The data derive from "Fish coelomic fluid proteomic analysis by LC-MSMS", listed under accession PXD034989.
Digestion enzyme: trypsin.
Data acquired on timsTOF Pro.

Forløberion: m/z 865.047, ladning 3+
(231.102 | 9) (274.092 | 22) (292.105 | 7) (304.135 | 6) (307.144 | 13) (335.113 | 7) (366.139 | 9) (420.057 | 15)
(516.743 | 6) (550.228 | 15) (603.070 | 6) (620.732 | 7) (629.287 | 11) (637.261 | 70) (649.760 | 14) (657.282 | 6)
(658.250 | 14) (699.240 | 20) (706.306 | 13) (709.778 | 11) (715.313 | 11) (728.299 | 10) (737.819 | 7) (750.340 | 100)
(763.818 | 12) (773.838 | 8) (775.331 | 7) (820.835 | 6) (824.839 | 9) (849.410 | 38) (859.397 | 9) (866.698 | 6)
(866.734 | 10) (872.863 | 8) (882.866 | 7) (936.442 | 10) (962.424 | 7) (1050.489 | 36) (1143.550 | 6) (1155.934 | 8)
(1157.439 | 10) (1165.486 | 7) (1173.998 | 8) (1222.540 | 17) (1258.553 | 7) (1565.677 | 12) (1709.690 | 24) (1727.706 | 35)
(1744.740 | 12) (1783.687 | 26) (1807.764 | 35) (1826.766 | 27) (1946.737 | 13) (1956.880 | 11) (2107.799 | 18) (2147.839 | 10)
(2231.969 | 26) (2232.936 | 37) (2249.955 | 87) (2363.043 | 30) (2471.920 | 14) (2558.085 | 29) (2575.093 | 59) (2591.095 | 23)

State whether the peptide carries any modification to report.
Yes, the following: carbamidomethylation on C22.

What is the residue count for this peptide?
Number of residues: 23.

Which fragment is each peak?
b2 = 231.102, y2 = 307.144, y9-18^2 = 516.743, y4 = 550.228, b11^2 = 629.287, y5 = 637.261, b13-17^2 = 706.306, y6 = 750.340, b14-17^2 = 763.818, b15-17^2 = 820.835, y15-18^2 = 824.839, y7 = 849.410, b16^2 = 872.863, y8 = 936.442, y9 = 1050.489, y11 = 1222.540, y14 = 1565.677, b16-17 = 1727.706, b16 = 1744.740, b17-17 = 1826.766, b18 = 1956.880, y20-18 = 2231.969, y20-17 = 2232.936, y20 = 2249.955, y21 = 2363.043

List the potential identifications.
TELPNKDETNDNGDNSVLSDQC(cam)K - 99%

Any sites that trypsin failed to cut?
Yes: after K6 (1 in all).

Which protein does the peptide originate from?
Fibulin-1 (fbln1, A0A8D0D4E3, Sander lucioperca), residues 148 to 170.